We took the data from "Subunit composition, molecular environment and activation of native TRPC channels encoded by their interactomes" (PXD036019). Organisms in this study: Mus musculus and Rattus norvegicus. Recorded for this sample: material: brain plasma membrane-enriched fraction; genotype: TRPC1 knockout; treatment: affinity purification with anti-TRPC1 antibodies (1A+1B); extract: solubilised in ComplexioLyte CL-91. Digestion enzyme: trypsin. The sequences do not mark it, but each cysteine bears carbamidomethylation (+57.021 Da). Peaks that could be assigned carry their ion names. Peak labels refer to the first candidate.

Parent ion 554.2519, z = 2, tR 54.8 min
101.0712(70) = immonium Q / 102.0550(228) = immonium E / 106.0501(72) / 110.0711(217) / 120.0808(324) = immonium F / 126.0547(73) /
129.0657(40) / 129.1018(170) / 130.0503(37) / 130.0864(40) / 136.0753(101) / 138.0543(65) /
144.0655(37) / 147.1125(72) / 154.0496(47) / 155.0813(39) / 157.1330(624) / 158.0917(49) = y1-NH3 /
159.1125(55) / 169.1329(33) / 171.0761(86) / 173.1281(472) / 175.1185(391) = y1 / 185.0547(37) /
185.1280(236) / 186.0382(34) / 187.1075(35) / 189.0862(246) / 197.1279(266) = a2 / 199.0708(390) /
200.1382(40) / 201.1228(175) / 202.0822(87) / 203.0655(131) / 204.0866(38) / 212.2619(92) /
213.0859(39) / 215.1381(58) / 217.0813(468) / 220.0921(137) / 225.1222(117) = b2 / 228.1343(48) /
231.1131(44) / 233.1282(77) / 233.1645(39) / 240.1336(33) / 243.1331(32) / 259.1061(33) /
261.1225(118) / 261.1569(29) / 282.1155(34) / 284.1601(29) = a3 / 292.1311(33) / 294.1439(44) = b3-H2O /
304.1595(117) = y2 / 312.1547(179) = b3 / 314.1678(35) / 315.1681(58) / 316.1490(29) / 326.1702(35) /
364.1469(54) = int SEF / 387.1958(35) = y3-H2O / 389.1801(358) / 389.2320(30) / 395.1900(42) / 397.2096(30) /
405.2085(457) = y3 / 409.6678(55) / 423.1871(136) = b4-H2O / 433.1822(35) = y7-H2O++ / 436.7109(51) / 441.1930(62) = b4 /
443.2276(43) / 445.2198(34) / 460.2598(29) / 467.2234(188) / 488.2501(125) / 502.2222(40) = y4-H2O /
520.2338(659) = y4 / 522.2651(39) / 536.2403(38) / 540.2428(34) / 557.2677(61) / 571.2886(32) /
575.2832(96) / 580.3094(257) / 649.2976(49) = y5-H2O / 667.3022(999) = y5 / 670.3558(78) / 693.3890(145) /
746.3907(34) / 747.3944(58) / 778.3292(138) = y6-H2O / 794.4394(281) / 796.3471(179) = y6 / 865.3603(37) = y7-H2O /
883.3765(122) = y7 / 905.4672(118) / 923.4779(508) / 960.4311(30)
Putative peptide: (-17.03)-QLSEFDTER, very high, 99%
Calculated mass: 1106.4880 Da
Error: +1.1 ppm
Share of listed intensity explained: 38%
From protein: Cortactin-binding protein 2 (Cttnbp2, B9EJA2)
Organism: Mus musculus
Observed mass: 1106.489 Da
Order taken from the database: Q1-L2